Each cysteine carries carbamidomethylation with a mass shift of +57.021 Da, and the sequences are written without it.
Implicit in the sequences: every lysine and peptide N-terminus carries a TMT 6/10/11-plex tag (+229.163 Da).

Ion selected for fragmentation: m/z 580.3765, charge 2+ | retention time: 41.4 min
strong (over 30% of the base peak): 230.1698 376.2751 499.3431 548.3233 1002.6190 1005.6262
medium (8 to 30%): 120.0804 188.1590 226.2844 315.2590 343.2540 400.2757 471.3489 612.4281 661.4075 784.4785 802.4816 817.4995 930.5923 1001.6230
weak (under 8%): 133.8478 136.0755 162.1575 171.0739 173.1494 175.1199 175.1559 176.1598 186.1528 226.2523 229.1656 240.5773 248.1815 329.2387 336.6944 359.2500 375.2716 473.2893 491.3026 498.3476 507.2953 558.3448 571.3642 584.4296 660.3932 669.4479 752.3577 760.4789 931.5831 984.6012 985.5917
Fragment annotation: 230.1698 -> cleaved tag; 315.2590 -> a1; 343.2540 -> b1; 359.2500 -> y1-NH3; 376.2751 -> y1; 400.2757 -> b2; 471.3489 -> a3; 473.2893 -> y2-H2O; 491.3026 -> y2; 499.3431 -> b3; 548.3233 -> y3; 584.4296 -> a4; 612.4281 -> b4; 661.4075 -> y4; 669.4479 -> b5; 760.4789 -> y5; 784.4785 -> b6; 817.4995 -> y6
Likeliest peptide: LGVIGDK (99%)
Protein: Cation-independent mannose-6-phosphate receptor (IGF2R, P11717)
Residues: 2065-2071
Residues the ladder does not order: none

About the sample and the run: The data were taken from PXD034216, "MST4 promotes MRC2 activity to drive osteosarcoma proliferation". Source organism: Homo sapiens. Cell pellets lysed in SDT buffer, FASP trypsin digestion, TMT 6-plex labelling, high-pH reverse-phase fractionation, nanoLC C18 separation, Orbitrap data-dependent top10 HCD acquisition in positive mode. Experimental condition: strain: SaOS-2; material: osteosarcoma cells; tmt mix: MST4 overexpression and empty vector control, three replicates each. Proteins were subjected to digestion with trypsin. Precursors were fragmented using HCD; instrument: Orbitrap Fusion.